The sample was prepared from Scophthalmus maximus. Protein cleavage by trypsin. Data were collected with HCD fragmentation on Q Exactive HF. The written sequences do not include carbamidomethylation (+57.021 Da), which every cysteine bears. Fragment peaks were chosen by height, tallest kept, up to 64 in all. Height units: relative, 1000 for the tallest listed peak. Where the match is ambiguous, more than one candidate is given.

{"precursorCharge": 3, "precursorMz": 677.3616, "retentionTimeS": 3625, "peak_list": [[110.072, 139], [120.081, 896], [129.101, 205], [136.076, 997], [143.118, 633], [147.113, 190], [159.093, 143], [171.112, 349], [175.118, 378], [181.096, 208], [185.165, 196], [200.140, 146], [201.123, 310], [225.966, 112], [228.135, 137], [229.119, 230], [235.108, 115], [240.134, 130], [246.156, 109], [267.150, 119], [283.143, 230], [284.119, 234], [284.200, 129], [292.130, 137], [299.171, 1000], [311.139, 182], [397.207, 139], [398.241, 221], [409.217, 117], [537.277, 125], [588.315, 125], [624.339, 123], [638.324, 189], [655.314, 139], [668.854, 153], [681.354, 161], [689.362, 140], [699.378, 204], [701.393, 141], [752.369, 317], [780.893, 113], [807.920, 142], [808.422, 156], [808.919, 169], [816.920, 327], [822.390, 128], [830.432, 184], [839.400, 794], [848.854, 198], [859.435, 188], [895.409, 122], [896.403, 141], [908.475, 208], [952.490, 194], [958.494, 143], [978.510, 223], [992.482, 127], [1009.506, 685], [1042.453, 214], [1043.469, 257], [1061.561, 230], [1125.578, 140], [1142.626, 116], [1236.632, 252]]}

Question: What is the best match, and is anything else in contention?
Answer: GLQVPADLGGLGLSNTQYAR (firm)

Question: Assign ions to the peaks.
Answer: {"Y immonium": 136.076, "a2": 143.118, "b2": 171.112, "y1": 175.118, "internal-QV-28": 200.140, "internal-LS": 201.123, "internal-QV": 228.135, "internal-DL": 229.119, "internal-YA": 235.108, "y2": 246.156, "internal-QY": 292.130, "b3": 299.171, "internal-PADL": 397.207, "b4": 398.241, "y3": 409.217, "y4": 537.277, "y5": 638.324, "b7": 681.354, "y6": 752.369, "y16-18(2+)": 807.920, "y16-18(2+)+i": 808.422, "y16-18(2+)+2i": 808.919, "y16(2+)": 816.920, "y7": 839.400, "b10": 908.475, "y8": 952.490, "y19-17(2+)": 978.510, "y9-17": 992.482, "y9": 1009.506, "b12-17": 1061.561, "y12": 1236.632}

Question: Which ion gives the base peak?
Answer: m/z 299.171, ion b3, the first 3 residues (GLQ), charge 1+.

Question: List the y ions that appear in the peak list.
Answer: y1, y2, y3, y4, y5, y6, y7, y8, y9, y12 and y16.

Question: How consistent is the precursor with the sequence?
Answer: The calculated m/z is 677.3604, so the error is +1.8 ppm.

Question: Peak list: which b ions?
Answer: b2, b3, b4, b7 and b10.